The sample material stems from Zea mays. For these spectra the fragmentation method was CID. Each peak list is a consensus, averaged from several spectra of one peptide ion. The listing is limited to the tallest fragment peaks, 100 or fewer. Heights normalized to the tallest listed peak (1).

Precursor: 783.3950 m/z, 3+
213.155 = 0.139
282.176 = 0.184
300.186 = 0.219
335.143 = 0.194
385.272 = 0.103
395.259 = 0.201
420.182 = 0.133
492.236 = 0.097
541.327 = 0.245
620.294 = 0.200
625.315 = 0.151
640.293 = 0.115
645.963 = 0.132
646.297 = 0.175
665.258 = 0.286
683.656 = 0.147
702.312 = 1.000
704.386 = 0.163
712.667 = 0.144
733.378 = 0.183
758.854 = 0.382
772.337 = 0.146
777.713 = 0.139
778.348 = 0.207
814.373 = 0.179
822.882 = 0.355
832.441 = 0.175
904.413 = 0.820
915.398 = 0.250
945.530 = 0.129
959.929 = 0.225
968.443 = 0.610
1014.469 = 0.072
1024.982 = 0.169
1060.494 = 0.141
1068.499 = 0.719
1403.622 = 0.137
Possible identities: {"IVSIQYQIPEYVHISQDC(cam)R": "confident"}
PTMs: carbamidomethylation on C18; Calculated mass: 2347.1631 Da; Matched intensity: 85%; Residues whose order the peaks leave open: I1-V2, P9-Y11, S15-D17, C18-R19
Interpreted peaks:
m/z 335.143: y2 +C(cam)R
m/z 665.258: y5 +SQD
m/z 778.348: y6 +I
m/z 915.398: y7 +H
m/z 1014.469: y8 +V
m/z 1403.622: y11 +PEY
m/z 702.312: y11²⁺
m/z 758.854: y12²⁺ +I
m/z 822.882: y13²⁺ +Q
m/z 904.413: y14²⁺ +Y
m/z 968.443: y15²⁺ +Q
m/z 1024.982: y16²⁺ +I
m/z 683.656: y16³⁺
m/z 1068.499: y17²⁺ +S
m/z 712.667: y17³⁺
m/z 213.155: b2 +IV
m/z 300.186: b3 +S
m/z 541.327: b5 +IQ
m/z 704.386: b6 +Y
m/z 832.441: b7 +Q
m/z 945.530: b8 +I
m/z 814.373: y13-NH3²⁺
m/z 959.929: y15-NH3²⁺
m/z 282.176: b3-H2O
m/z 395.259: b4-H2O
m/z 777.713: precursor-NH3³⁺
m/z 420.182: int. QYQ
m/z 492.236: int. SIQY